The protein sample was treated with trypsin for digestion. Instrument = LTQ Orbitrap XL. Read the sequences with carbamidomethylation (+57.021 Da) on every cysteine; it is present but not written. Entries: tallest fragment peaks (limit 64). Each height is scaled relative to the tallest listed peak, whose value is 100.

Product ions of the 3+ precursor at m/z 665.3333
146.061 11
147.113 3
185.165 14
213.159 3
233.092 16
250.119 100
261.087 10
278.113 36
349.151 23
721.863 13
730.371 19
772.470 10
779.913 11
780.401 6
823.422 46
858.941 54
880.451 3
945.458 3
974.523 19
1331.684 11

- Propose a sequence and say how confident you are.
  - NYASVQDEISDLRDQLK [near certain, 99%]

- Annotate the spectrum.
  147.11 y1, 772.47 y6, 974.52 y8, 1331.68 y11, 730.37 y12(2+), 779.91 y13(2+), 823.42 y14(2+), 858.94 y15(2+), 278.11 b2, 349.15 b3, 721.86 y12-17(2+), 261.09 b2-17, 250.12 a2

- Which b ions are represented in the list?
  b2 and b3.

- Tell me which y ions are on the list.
  y1, y6, y8, y11, y12, y13, y14 and y15.